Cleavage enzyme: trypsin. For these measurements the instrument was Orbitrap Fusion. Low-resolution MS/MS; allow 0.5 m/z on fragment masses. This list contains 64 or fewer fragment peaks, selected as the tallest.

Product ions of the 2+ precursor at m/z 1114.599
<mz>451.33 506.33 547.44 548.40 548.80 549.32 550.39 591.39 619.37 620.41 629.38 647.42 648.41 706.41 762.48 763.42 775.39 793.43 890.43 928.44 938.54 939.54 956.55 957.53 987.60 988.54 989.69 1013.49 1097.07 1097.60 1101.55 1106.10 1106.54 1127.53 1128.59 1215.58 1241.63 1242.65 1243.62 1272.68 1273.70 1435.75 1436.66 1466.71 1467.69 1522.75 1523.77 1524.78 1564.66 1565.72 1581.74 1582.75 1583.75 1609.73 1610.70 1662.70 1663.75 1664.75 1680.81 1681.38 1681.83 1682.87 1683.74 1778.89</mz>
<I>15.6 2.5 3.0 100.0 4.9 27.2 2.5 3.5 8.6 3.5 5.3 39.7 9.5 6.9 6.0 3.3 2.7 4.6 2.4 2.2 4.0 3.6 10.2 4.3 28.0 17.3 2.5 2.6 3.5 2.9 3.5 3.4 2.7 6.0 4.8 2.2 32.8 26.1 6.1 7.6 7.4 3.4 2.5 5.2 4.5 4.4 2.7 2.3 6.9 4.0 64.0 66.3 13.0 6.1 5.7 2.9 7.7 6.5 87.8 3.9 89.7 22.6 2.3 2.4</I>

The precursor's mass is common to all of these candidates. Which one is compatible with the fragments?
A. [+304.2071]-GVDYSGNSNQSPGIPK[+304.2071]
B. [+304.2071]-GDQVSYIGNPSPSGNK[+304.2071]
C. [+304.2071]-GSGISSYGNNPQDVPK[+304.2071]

C, [+304.2071]-GSGISSYGNNPQDVPK[+304.2071].

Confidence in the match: 0.99
Peak annotations:
ion	m/z
y2	548.40
b14	1680.81
b13 13C	1582.75
b13	1581.74
y3	647.42
b10	1241.63
y6	987.60
b10 13C	1242.65
y6 13C	988.54
y1	451.33
b7	956.55
y3 13C	648.41
b4	619.37
b14-NH3	1663.75
y9	1272.68
y9 13C	1273.70
b13-NH3	1564.66
b5	706.41
b14-NH3 13C	1664.75
y12	1609.73
y4	762.48
b9	1127.53
y12 13C	1610.70
y3-H2O	629.38
b12	1466.71
b9 13C	1128.59
b6	793.43
b12 13C	1467.69
y11	1522.75
b7 13C	957.53
b13-NH3 13C	1565.72
b7-H2O	938.54
y7	1101.55
a4	591.39
b4 13C	620.41
y10	1435.75
y4 13C	763.42
b6-H2O	775.39
y11 13C	1523.77
b8	1013.49
b3	506.33
y10 13C	1436.66
y8	1215.58
a7	928.44